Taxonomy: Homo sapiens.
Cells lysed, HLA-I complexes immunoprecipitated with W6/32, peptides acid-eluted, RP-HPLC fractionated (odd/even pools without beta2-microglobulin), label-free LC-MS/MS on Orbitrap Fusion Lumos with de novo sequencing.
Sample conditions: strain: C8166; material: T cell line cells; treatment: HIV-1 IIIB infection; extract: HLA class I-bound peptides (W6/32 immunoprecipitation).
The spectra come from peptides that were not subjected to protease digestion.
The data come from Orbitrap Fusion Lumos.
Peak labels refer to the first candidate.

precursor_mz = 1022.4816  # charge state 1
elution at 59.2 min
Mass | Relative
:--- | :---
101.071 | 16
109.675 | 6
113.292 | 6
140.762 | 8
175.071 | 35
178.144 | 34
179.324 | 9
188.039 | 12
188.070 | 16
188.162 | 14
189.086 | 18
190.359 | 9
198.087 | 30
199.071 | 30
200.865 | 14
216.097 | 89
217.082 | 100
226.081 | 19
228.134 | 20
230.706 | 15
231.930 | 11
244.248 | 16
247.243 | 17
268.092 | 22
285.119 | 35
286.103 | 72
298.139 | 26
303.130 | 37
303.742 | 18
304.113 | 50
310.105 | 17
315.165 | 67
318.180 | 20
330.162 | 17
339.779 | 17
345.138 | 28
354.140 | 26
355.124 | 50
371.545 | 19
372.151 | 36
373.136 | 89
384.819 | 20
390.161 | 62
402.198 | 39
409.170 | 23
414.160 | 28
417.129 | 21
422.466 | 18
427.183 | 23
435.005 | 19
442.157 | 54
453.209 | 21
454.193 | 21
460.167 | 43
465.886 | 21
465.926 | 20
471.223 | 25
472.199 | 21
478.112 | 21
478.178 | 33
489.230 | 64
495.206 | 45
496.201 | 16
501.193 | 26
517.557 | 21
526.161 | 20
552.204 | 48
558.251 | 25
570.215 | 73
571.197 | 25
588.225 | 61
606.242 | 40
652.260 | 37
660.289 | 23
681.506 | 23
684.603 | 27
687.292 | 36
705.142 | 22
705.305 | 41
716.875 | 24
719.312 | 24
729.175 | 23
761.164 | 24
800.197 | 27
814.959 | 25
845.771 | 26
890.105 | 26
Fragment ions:
ion	m/z
y2 +LW	318.180
b2 +SE	217.082
b3 +S	304.113
b5 +SS	478.178
b7 +QV	705.305
b4-H2O	373.136
b5-H2O	460.167
b6-H2O	588.225
b7-H2O	687.292
a2	189.086
int SSQ-H2O	285.119
int SSQ	303.130
int SQV	315.165
int SSSQ	390.161
int SSQV	402.198
imm. Q	101.071
Suggested sequence: SESSSQVLW - firm, 99%
Mods: none
Calculated monoisotopic mass: 1021.4716 Da
Bonds covered: 4 of 8
Source protein: Voltage-gated monoatomic cation channel TMEM109 (TMEM109, Q9BVC6)
Protein's organism: Homo sapiens
Neutral mass: 1021.474 Da
Stretches of unproven order: S1-E2, Q6-V7, L8-W9